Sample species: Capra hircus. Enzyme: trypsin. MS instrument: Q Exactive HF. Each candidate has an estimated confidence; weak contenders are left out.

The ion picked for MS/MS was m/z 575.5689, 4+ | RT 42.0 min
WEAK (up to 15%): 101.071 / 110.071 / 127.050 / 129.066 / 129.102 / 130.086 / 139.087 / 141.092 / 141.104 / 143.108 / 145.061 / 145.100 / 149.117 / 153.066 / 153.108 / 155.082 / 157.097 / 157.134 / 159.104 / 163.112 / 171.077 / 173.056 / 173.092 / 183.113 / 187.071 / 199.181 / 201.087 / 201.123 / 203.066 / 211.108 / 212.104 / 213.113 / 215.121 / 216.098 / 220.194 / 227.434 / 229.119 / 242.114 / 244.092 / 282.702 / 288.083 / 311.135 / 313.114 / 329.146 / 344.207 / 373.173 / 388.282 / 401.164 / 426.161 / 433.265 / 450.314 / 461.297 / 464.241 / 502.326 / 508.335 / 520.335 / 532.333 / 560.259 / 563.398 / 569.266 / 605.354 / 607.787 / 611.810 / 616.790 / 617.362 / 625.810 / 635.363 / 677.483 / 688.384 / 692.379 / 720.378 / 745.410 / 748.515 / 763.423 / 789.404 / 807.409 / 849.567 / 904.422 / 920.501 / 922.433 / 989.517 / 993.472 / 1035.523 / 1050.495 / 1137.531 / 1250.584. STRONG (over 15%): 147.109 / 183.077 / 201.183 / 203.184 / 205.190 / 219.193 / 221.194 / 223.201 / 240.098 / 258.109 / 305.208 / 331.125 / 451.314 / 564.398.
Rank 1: (ac)-ASGADSK(itraq8)GDDLSTAILK(itraq8)
ID confidence: 99%
Next best: none close
Mass error: -2.8 ppm; Explained intensity: 45%; Cleavages seen: 9 of 16; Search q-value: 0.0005; Residues the ladder does not order: A1-S2, D5-D10, L11-S12
Peak identities: [(451.314, "y1"), (564.398, "y2"), (282.702, "y2^2"), (677.483, "y3"), (748.515, "y4"), (849.567, "y5"), (201.087, "b2"), (258.109, "b3"), (329.146, "b4"), (1250.584, "b10"), (183.077, "b2-H2O"), (240.098, "b3-H2O"), (311.135, "b4-H2O"), (426.161, "b5-H2O"), (616.790, "b10-H2O^2"), (173.092, "a2"), (216.098, "int SGA"), (244.092, "int GAD"), (288.083, "int GDD"), (331.125, "int SGAD"), (401.164, "int GDDL"), (605.354, "int K(itraq8)GD"), (635.363, "int DSK(itraq8)"), (720.378, "int K(itraq8)GDD")]